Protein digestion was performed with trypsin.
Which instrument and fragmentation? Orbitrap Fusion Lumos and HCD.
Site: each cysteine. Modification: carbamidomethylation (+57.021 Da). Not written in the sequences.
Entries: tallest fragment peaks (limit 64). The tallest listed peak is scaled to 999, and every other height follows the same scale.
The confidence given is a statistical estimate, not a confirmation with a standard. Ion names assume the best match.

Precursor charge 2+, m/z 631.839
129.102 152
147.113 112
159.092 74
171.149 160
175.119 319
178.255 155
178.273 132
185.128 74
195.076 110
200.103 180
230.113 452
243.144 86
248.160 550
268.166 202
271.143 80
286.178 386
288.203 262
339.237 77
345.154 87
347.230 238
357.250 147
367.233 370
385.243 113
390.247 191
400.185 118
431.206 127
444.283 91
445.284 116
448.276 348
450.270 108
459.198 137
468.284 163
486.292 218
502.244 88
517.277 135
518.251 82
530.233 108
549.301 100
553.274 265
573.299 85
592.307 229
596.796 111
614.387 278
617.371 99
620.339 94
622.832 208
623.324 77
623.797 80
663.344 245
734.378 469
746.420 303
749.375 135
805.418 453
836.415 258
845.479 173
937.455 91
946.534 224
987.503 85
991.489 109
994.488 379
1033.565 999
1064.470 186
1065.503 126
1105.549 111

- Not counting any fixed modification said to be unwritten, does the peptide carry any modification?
  None to report.

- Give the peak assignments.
  175.119 y1 +R | 390.247 y3 +SK | 617.371 y5 +NL | 746.420 y6 +E | 845.479 y7 +V | 946.534 y8 +T | 1033.565 y9 +S | 230.113 b2 +TQ | 400.185 b4-H2O | 622.832 precursor-H2O++ | 623.324 precursor-NH3++

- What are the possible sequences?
  TQSTVENLSKR
Confidence: 0.99
Probable second peptide in the scan: AGAAGTSEATSSVR (2+, m/z 632.81): 200.103 b3 | 271.143 b4 | 549.301 y5 | 620.339 y6 | 749.375 y7 | 836.415 y8 | 937.455 y9 | 994.488 y10